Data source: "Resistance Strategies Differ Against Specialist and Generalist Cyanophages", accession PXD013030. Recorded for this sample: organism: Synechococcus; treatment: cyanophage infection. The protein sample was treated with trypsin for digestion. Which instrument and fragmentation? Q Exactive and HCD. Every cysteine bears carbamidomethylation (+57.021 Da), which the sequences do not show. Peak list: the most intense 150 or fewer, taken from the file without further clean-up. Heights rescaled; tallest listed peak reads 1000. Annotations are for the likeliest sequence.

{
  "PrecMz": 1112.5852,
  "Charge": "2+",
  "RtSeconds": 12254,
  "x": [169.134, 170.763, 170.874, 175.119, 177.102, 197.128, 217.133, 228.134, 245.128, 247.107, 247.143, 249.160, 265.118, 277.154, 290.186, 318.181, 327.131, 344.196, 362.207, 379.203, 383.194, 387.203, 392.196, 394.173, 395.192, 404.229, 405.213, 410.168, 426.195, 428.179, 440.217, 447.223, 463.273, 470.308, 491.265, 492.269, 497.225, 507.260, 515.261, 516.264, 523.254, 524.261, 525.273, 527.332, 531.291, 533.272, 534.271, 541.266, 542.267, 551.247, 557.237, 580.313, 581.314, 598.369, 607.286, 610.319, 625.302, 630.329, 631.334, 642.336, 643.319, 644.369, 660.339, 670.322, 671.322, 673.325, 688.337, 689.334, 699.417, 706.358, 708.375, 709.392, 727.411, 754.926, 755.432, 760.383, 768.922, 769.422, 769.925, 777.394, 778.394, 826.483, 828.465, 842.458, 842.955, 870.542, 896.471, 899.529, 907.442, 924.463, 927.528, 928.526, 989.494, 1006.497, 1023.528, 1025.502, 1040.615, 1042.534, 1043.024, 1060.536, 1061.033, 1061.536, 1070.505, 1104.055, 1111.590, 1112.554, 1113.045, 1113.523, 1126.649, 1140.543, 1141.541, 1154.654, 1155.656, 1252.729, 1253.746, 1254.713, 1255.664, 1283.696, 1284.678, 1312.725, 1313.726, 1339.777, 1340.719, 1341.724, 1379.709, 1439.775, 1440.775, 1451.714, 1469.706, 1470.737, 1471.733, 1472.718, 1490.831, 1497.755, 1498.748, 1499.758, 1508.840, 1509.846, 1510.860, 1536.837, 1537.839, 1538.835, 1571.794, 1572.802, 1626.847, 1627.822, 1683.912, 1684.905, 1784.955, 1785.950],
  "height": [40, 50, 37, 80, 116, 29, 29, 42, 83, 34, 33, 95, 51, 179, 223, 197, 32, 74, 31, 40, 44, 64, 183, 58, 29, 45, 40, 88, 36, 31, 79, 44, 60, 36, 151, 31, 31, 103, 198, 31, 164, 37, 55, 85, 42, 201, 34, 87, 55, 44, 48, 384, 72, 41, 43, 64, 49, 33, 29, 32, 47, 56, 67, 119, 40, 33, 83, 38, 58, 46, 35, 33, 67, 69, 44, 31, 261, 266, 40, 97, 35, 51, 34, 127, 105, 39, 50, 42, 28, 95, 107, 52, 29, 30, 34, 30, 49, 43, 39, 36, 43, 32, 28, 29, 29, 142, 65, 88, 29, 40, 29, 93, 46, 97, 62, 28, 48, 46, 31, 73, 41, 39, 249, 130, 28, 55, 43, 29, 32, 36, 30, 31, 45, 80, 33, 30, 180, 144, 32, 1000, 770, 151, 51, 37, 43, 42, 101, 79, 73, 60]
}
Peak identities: 169.134 = int. PV-CO, 175.119 = y1, 197.128 = int. PV, 217.133 = int. FP-CO, 228.134 = int. NL, 245.128 = int. FP, 247.107 = int. YT-H2O, 249.160 = a2, 265.118 = int. YT, 277.154 = b2, 344.196 = int. FPV, 383.194 = int. PVGE, 410.168 = int. YYT-H2O, 428.179 = int. YYT, 440.217 = b3, 470.308 = y4, 523.254 = b4-H2O, 524.261 = b4-H2O iso1, 527.332 = y5, 541.266 = b4, 542.267 = b4 iso1, 598.369 = y6, 610.319 = int. PVGENL, 660.339 = a5, 670.322 = b5-H2O, 671.322 = b5-H2O iso1, 688.337 = b5, 689.334 = b5 iso1, 709.392 = y7-H2O, 727.411 = y7, 768.922 = y15²⁺, 769.422 = y15²⁺ iso1, 769.925 = y15²⁺ iso2, 826.483 = y8, 842.458 = y16²⁺, 842.955 = y16²⁺ iso1, 927.528 = y9, 928.526 = y9 iso1, 1040.615 = y10, 1154.654 = y11, 1155.656 = y11 iso1, 1283.696 = y12, 1340.719 = y13, 1341.724 = y13 iso1, 1439.775 = y14, 1440.775 = y14 iso1, 1497.755 = b13, 1498.748 = b13 iso1, 1499.758 = b13 iso2, 1536.837 = y15, 1537.839 = y15 iso1, 1538.835 = y15 iso2, 1683.912 = y16, 1684.905 = y16 iso1, 1784.955 = y17, 1785.950 = y17 iso1
Interpretation: LYYTFPVGENLTVT(fo)AGPVVR 90%
Calculated mass: 2223.1576 Da
Explained intensity: 51%
Bonds covered: 16 of 19
Observed mass: 2223.156 Da
Stretches of unproven order: L1-Y2, P17-V19